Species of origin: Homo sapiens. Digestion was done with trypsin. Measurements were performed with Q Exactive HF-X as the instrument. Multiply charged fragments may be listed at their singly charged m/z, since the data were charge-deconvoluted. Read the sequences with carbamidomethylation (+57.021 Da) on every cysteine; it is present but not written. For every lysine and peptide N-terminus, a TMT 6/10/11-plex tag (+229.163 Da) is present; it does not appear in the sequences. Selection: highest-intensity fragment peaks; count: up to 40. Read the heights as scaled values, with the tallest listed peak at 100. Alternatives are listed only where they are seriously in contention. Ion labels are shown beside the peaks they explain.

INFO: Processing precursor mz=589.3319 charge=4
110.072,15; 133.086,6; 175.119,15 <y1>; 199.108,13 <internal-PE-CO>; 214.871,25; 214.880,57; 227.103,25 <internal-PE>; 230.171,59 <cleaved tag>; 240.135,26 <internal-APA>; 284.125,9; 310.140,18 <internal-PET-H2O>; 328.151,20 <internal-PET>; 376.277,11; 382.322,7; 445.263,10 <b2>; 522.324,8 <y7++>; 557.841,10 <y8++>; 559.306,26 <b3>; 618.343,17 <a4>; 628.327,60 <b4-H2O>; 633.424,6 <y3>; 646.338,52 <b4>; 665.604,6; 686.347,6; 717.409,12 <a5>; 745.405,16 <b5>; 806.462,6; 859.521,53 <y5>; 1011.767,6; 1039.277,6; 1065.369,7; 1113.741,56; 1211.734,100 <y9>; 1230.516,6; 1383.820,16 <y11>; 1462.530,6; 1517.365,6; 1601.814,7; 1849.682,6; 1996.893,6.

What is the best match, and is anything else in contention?
NTNSVPETAPAAIPETKR, probability 0.99

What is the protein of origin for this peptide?
Double-stranded RNA-specific adenosine deaminase (ADAR, P55265), residues 368 to 385.

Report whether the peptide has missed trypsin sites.
1 missed: after K17.

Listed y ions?
y1, y3, y5, y7, y8, y9 and y11.